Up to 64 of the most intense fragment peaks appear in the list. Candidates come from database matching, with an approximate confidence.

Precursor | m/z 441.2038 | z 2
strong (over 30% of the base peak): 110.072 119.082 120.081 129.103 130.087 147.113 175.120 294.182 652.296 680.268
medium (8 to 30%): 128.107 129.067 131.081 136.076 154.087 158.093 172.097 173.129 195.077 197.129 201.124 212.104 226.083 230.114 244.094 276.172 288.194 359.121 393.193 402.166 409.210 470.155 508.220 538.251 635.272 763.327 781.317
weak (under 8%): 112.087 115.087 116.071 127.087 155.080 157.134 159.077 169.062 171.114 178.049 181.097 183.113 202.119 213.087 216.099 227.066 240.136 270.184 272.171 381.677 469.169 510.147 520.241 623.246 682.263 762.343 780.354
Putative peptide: TQNEDFK (confidence 99%)
Modified residues: none | Error: +0.4 ppm | Bonds covered: 6 of 6 | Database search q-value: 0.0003 | Precursor neutral mass: 880.393 Da | Residues whose order the peaks leave open: none
Peak assignments:
  147.113 y1
  294.182 y2
  409.210 y3
  538.251 y4
  652.296 y5
  780.354 y6
  230.114 b2
  129.103 y1-H2O
  130.087 y1-NH3
  276.172 y2-H2O
  520.241 y4-H2O
  635.272 y5-NH3
  762.343 y6-H2O
  763.327 y6-NH3
  381.677 y6-H2O++
  212.104 b2-H2O
  213.087 b2-NH3
  202.119 a2
  359.121 int. NED
  120.081 imm F

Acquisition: organism=Homo sapiens. Conditions of this sample: material: integrin adhesion complexes from keratinocytes; time: 72 h culture; extract: DTBP-crosslinked integrin adhesion complex isolation, in-gel trypsin digestion. Proteolysis was carried out with trypsin. Mass spectrometer: Q Exactive HF.